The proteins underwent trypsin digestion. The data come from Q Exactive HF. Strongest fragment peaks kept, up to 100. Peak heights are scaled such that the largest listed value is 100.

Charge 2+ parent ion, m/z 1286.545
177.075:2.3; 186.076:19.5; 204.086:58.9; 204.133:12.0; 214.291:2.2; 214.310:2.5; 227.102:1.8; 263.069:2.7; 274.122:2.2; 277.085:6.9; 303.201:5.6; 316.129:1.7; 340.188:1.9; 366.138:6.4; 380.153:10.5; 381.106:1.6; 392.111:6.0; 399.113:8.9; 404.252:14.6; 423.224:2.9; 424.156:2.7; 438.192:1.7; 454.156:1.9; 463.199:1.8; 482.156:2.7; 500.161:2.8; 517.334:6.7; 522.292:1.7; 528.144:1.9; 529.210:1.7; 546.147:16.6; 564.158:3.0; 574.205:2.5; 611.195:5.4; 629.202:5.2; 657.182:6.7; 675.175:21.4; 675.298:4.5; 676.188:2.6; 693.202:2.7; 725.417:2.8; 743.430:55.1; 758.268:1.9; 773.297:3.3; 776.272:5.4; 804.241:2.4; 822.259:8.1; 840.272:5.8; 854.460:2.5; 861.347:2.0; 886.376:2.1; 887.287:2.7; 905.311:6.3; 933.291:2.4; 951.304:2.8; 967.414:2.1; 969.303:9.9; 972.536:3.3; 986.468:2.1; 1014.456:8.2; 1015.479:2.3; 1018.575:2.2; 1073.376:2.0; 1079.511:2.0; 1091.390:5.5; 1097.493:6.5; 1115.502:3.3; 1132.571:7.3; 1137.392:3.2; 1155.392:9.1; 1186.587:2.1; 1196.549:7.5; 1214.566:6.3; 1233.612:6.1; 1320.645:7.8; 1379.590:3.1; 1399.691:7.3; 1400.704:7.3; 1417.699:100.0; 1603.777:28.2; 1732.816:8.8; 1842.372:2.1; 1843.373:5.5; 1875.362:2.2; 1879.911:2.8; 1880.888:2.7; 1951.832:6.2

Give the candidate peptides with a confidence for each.
* EGDDM[Oxidation]EFEWPSTC[Carbamidomethyl]TQPELTVGK (prob. 0.99)

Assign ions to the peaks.
y13 1417.699
y7 743.430
y14 1603.777
b5-H2O 546.147
y4 404.252
y2 204.133
b8 969.303
b9 1155.392
b4-H2O 399.113
y15 1732.816
b7-H2O 822.259
y12 1320.645
y13-H2O isotope 1400.704
y13-H2O 1399.691
y10 1132.571
int(M[Oxidation]E) 277.085
y5 517.334
b8-CH4SO 905.311
y11 1233.612
int(DM[Oxidation]E) 392.111
b7 840.272
y3 303.201
b9-CH4SO 1091.390
b7-CH4SO 776.272
b6-CH4SO 629.202
y9 972.536
b9-H2O 1137.392
b5 564.158
y7-H2O 725.417
b8-H2O 951.304
b5-CH4SO 500.161
int(M[Oxidation]EF) 424.156
int(DM[Oxidation]) 263.069
b6 693.202
y8-NH3 854.460
int(PEL) 340.188
int(PE) 227.102
int(FEW) 463.199
int(EW) 316.129

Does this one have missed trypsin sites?
No missed sites.

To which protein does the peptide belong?
Uncharacterized protein (DPMN_128618, A0A9D4H3H2), residues 3 to 24.

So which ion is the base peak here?
Peak m/z 1417.699 -> y13: the last 13 residues (PSTCTQPELTVGK), charge 1+.

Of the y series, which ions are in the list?
y2, y3, y4, y5, y7, y9, y10, y11, y12, y13, y14 and y15.